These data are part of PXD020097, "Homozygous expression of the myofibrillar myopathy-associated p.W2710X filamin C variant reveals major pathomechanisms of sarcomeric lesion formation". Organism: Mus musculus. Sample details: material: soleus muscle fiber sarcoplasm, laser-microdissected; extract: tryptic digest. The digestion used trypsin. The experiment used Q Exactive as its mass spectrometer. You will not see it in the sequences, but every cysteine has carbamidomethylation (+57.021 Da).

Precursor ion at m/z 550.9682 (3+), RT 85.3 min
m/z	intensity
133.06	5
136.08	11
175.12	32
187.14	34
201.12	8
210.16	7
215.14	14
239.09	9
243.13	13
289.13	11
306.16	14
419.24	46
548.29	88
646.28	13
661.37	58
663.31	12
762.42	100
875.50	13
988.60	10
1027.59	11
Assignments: y(1)+ +R at 175.12 | y(2)+ +M at 306.16 | y(3)+ +I at 419.24 | y(4)+ +E at 548.29 | y(5)+ +L at 661.37 | y(6)+ +T at 762.42 | y(7)+ +L at 875.50 | b(2)+ +IT at 215.14 | b(6)+ at 663.31 | y(2)-NH3+ at 289.13 | y(9)-H2O+ at 1027.59 | b(6)-NH3+ at 646.28 | a(2)+ at 187.14 | internal-LE at 243.13 | Imm-Y at 136.08
Suggested sequence: ITNNYGLLTLEIMR
Match probability: 0.99
PTMs: none | Calculated monoisotopic mass: 1649.8811 Da | Cleavages seen: 9 of 13 | Taxon: Mus musculus | Residues whose order the peaks leave open: I1-T2, N3-G6